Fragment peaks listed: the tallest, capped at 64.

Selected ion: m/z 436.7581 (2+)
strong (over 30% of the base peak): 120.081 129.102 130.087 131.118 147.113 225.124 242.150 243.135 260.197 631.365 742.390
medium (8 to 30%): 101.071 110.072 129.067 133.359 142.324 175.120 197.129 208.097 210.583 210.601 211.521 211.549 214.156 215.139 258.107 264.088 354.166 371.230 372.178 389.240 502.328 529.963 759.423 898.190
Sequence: LQEIEIK
Confidence in the match: 0.99
Lower-ranked matches: none
Modifications: none
Elemental formula: C39H69N9O13
Bond coverage: 6 of 6
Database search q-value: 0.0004
From protein: Nuclease SbcCD subunit C (sbcC, O06714)
Precursor neutral mass: 871.502 Da
Order not fixed by the main ion series: none
Annotated peaks: 101.071: Q immonium, 129.102: y1-H2O, 130.087: y1-NH3, 147.113: y1, 214.156: a2, 215.139: int. EI-CO, 225.124: b2-NH3, 242.150: b2, 243.135: int. EI, 258.107: int. QE, 260.197: y2, 354.166: b3-NH3, 371.230: y3-H2O, 372.178: int. EIE, 389.240: y3, 502.328: y4, 631.365: y5, 742.390: y6-NH3, 759.423: y6

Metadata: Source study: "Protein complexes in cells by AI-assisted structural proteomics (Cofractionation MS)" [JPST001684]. The sample was obtained from Bacillus subtilis subsp. subtilis str. 168. The proteins were cleaved with trypsin. The experiment used Q Exactive as its mass spectrometer.